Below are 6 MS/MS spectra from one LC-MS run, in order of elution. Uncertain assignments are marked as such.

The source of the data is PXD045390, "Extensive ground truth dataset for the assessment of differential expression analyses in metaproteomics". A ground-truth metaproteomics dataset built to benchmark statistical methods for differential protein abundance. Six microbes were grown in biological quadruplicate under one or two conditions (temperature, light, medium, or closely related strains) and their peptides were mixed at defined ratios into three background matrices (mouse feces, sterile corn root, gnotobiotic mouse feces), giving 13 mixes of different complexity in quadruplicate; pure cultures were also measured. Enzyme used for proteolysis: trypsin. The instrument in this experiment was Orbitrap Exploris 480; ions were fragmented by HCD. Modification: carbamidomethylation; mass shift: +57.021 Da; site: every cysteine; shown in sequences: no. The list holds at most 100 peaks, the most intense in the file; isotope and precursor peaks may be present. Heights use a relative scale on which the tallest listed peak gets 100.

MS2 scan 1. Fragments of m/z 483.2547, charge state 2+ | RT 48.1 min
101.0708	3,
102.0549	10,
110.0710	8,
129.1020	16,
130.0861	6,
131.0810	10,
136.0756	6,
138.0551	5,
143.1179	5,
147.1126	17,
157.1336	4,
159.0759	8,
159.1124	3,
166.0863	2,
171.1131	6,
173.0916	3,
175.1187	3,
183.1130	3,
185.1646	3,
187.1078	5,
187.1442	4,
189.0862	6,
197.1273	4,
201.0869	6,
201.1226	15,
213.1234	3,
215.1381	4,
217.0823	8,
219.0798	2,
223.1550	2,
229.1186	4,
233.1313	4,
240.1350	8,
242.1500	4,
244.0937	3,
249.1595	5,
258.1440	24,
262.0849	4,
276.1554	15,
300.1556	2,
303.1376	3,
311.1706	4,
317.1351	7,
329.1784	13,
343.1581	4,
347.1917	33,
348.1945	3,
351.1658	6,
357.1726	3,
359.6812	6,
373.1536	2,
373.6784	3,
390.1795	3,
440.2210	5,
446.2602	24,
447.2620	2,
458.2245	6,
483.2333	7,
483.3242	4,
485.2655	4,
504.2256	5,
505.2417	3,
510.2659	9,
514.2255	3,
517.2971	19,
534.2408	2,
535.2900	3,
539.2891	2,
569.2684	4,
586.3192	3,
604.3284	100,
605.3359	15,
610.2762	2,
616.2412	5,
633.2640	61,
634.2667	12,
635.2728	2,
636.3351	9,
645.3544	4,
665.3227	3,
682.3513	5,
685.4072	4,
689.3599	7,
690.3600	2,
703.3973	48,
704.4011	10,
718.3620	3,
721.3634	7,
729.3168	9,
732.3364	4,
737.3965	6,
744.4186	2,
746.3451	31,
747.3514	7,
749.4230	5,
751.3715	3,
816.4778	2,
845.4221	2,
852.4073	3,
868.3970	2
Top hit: DLNLPHEK
Confidence: 0.65
Other contenders: none
Ions assigned: 102.0549 is Imm-E; 110.0710 is Imm-H; 129.1020 is y1-H2O; 130.0861 is y1-NH3; 147.1126 is y1; 201.1226 is a2; 229.1186 is b2; 258.1440 is y2-H2O; 276.1554 is y2; 343.1581 is b3; 510.2659 is y4; 535.2900 is b5-H2O; 737.3965 is y6
Another precursor seems to contribute: M[Oxidation]NKNELVSAVAEK (3+), giving 262.0849 is b2; 347.1917 is y3; 390.1795 is b3; 446.2602 is y4; 504.2256 is b4; 517.2971 is y5; 604.3284 is y6; 633.2640 is b5; 703.3973 is y7; 746.3451 is b6; 816.4778 is y8; 845.4221 is b7

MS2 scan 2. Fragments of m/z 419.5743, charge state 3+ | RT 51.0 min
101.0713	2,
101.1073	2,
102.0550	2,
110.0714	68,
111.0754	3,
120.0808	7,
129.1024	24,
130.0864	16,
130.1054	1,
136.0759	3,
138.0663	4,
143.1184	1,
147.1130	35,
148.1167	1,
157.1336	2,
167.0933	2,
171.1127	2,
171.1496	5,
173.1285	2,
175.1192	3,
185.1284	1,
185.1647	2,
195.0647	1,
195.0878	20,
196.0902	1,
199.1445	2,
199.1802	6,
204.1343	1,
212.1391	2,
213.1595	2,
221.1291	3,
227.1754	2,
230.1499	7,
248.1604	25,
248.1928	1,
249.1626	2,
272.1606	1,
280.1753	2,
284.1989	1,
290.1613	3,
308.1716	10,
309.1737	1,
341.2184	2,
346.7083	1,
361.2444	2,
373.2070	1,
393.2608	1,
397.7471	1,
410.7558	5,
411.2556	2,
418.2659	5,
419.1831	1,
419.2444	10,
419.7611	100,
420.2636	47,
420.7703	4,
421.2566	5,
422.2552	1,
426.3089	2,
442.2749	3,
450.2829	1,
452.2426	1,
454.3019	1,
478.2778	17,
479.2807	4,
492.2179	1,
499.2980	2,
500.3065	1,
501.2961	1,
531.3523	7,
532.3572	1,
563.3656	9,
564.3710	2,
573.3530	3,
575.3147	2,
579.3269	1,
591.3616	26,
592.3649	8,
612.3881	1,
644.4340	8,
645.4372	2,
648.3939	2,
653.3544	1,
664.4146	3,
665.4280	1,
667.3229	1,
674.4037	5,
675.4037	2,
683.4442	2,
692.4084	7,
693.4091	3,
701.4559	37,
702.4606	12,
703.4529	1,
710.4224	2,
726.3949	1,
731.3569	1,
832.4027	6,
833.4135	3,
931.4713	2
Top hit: LLVVTDDKPEK
Confidence: 0.90
Other contenders: none
Precursor mass error: -1.0 ppm | Cleavages seen: 6 of 10
Ions assigned: 101.1073 is Imm-K; 102.0550 is Imm-E; 129.1024 is y1-H2O; 130.0864 is y1-NH3; 130.1054 is y1-H2O 13C; 147.1130 is y1; 148.1167 is y1 13C; 199.1802 is a2; 227.1754 is b2; 373.2070 is y3; 731.3569 is y6; 832.4027 is y7; 833.4135 is y7 13C; 931.4713 is y8
Another precursor seems to contribute: HGLIGLTK (2+), giving 195.0878 is b2; 248.1604 is y2; 308.1716 is b3; 361.2444 is y3; 418.2659 is y4; 421.2566 is b4; 478.2778 is b5; 531.3523 is y5; 591.3616 is b6; 644.4340 is y6; 692.4084 is b7; 701.4559 is y7

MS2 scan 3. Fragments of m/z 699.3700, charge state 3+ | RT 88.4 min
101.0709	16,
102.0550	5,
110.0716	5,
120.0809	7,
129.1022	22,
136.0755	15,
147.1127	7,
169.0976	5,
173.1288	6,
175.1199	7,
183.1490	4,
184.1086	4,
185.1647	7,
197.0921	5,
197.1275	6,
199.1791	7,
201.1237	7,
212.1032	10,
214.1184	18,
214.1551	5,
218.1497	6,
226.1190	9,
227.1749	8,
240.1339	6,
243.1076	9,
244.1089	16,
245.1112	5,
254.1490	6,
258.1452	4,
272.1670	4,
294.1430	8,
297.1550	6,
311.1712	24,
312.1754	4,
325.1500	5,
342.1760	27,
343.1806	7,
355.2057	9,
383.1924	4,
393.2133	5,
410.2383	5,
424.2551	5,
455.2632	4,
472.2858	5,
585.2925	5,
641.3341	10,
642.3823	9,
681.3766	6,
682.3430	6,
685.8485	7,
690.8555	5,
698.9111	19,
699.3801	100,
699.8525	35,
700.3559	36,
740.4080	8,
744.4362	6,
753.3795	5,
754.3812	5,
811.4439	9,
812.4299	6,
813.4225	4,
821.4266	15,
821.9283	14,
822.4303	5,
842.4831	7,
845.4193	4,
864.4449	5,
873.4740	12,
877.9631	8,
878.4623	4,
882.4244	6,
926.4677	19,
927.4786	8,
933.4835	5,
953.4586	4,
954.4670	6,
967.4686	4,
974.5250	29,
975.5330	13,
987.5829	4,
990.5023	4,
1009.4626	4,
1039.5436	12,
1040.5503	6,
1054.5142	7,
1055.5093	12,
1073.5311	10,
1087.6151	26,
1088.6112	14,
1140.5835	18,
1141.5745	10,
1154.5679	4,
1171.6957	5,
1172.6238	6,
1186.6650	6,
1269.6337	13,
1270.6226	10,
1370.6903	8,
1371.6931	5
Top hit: not identified
A peptide near this m/z would explain some peaks: NPVLTENLTGLAR (2+), giving 175.1199 is y1; 212.1032 is b2; 311.1712 is b3; 424.2551 is b4; 744.4362 is y7; 873.4740 is y8; 974.5250 is y9; 1039.5436 is b10; 1087.6151 is y10

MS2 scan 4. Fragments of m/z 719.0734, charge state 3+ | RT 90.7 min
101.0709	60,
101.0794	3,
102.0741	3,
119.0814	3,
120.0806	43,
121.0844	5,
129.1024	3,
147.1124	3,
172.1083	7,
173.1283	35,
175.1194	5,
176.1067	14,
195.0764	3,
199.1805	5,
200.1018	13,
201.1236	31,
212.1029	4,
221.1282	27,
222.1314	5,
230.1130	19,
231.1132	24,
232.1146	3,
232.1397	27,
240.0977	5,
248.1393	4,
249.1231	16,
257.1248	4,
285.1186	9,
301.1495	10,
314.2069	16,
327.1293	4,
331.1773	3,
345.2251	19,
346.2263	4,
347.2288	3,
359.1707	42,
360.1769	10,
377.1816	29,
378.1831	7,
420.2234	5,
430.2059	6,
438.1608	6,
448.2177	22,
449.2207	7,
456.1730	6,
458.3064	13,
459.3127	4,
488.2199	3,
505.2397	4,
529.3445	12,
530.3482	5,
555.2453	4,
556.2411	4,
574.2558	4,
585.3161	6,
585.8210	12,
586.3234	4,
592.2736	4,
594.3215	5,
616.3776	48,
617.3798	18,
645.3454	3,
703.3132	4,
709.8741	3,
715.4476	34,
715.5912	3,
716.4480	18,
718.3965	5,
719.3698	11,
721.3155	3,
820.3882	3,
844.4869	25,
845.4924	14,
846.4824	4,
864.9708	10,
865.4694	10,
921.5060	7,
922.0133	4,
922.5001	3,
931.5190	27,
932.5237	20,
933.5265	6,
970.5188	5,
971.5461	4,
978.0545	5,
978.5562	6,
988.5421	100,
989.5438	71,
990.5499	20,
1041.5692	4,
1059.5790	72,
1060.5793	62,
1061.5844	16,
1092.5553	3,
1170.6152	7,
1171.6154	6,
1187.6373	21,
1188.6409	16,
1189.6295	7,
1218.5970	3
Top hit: TVLLGNLVRPASSDAGSGITVK
Confidence: 0.75
Other contenders: none
Ions assigned: 129.1024 is y1-H2O; 147.1124 is y1; 173.1283 is a2; 201.1236 is b2; 314.2069 is b3; 864.9708 is y18++; 865.4694 is y18++ 13C; 921.5060 is y19++; 922.0133 is y19++ 13C; 978.0545 is y20++; 978.5562 is y20++ 13C; 1092.5553 is y12; 1189.6295 is y13

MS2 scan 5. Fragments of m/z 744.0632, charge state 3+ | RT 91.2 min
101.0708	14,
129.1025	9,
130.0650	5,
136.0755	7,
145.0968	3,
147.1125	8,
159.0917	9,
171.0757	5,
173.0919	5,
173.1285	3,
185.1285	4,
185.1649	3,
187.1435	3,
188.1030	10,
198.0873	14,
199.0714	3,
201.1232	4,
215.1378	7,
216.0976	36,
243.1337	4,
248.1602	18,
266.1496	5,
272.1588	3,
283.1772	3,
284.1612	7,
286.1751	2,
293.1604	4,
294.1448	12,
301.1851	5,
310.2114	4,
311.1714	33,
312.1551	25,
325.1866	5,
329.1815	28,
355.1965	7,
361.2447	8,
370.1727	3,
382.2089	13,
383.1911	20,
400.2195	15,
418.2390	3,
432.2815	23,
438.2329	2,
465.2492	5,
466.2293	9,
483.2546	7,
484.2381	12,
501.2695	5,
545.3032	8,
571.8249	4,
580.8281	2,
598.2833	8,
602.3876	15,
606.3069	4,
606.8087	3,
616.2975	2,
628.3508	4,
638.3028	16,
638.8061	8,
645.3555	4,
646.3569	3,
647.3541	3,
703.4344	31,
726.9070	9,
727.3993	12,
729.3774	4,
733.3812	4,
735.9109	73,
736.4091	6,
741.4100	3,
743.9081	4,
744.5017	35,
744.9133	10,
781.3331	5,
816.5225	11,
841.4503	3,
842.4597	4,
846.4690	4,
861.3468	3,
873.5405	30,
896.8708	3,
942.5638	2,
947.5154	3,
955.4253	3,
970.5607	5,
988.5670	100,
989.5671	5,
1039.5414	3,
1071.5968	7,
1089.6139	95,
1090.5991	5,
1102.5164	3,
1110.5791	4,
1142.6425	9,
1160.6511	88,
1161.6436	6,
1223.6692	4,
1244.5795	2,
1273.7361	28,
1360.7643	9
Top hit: unassigned

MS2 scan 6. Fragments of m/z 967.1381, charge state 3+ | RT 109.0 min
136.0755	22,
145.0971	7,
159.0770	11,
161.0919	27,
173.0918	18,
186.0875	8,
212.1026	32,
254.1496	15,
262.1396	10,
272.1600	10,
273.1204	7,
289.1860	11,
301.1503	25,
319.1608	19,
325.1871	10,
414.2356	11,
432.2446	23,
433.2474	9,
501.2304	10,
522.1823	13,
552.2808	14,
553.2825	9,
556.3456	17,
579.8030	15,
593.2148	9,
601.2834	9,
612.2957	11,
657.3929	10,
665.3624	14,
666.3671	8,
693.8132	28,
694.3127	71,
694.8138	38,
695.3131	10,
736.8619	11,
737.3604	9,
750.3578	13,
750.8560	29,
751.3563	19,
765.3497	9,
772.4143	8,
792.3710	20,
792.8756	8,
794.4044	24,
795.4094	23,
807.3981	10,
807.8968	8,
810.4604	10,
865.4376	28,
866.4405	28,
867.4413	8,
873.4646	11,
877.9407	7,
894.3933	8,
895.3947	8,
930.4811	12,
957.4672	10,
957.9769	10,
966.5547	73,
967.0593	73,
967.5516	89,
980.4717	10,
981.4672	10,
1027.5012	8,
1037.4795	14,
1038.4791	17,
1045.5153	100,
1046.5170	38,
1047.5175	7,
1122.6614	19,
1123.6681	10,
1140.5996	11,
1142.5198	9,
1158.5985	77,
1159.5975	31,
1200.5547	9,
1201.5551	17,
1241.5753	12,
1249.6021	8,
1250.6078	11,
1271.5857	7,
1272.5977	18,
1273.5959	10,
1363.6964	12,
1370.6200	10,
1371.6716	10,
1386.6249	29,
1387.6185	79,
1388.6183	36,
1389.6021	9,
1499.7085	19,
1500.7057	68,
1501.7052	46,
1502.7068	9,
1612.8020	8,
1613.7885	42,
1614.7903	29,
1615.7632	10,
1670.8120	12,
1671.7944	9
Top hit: GTPNLENETWVESANVINGTDTPAVAAK isolated at M+1
Confidence: 0.90
Other contenders: none
Cleavages seen: 11 of 27
Ions assigned: 145.0971 is y3++; 159.0770 is b2; 272.1600 is y3-NH3; 289.1860 is y3; 556.3456 is y6; 612.2957 is b6; 657.3929 is y7; 772.4143 is y8; 873.4646 is y9; 930.4811 is y10; 1027.5012 is y11-NH3; 1140.5996 is y12-NH3; 1142.5198 is b10; 1241.5753 is b11; 1370.6200 is b12